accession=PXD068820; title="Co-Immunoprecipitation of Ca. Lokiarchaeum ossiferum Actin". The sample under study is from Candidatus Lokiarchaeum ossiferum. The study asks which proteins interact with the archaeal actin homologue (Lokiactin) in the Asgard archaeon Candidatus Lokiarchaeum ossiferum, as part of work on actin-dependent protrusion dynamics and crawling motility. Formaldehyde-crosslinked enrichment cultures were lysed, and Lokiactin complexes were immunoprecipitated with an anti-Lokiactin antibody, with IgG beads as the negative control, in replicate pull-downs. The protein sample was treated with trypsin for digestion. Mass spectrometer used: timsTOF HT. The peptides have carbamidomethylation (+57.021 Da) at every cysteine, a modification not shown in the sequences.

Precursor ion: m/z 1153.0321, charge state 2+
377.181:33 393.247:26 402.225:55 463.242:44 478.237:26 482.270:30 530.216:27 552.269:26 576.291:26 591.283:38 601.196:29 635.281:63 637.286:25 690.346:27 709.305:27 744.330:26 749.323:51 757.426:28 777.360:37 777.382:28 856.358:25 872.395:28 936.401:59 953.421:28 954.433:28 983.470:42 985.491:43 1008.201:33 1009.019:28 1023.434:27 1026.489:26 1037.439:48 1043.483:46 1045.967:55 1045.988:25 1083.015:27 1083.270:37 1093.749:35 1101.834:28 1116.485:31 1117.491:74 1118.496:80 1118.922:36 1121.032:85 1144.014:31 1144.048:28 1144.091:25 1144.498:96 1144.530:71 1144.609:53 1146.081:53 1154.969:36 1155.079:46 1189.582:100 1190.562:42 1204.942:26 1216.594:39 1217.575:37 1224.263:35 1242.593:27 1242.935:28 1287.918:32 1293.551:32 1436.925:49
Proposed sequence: LTCM[+15.9949]INGFYPSDISVEWEK
Estimated confidence: good
Molecular formula: C103H153N23O33S2
Precursor mass error: +2.3 ppm
Bond coverage: 8 of 18
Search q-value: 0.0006
Measured neutral mass: 2304.050 Da
Stretches of unproven order: L1-T2, C3-I5, G7-F8, P10-I13, E16-K19
Fragment matches: 1189.582 is y10 | 1121.032 is p-CH4SO++ | 1144.530 is p-NH3++ | 635.281 is b5 | 936.401 is b8-NH3 | 1045.967 is y17++ | 749.323 is b6 | 1037.439 is y17-NH3++ | 591.283 is y4 | 1116.485 is b9 | 1144.014 is p-H2O++ | 953.421 is b8 | 777.382 is y6 | 690.346 is y5